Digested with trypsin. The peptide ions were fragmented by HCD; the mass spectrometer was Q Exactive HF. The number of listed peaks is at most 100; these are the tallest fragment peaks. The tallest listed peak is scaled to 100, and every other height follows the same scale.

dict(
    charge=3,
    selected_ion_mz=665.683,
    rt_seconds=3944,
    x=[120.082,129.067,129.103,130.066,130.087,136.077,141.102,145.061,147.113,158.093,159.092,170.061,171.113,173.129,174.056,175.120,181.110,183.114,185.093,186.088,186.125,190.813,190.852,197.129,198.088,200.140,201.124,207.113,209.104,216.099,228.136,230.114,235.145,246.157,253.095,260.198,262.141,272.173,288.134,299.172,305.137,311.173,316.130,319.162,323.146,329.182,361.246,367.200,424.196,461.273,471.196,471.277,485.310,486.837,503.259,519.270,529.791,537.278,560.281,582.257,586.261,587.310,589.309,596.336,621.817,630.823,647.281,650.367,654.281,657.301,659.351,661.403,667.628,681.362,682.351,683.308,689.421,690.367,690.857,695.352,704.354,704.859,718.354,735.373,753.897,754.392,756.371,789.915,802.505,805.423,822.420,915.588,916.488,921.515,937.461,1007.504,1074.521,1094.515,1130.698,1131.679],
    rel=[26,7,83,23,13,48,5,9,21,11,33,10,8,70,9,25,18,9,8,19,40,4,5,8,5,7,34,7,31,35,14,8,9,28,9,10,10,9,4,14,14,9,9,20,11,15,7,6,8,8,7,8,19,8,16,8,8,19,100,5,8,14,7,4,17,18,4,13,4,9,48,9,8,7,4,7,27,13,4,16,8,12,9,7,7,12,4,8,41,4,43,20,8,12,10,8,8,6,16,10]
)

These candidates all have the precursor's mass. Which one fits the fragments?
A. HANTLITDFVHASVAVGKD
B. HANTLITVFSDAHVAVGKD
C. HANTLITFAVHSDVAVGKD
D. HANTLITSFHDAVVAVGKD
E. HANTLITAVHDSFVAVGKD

E - HANTLITAVHDSFVAVGKD.

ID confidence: confident, 99%
Fragment assignments: b2 (209.10), immonium F (120.08), y3 (319.16), b5 (537.28), b12++ (630.82), a2 (181.11), b12-H2O++ (621.82), b13-H2O++ (695.35), int. NTL (329.18), b3-H2O (305.14), b11++ (587.31), int. AVG (228.14), b6 (650.37), b9 (921.52), b13++ iso1 (704.86), b14++ iso1 (754.39), b3 (323.15), y9 (937.46), y2 (262.14), int. NTL-H2O (311.17), b13++ (704.35), y10 (1074.52), b4 (424.20), b10++ (529.79), b5-H2O (519.27), b14++ (753.90), b7-H2O++ (367.20), b8-NH3 (805.42)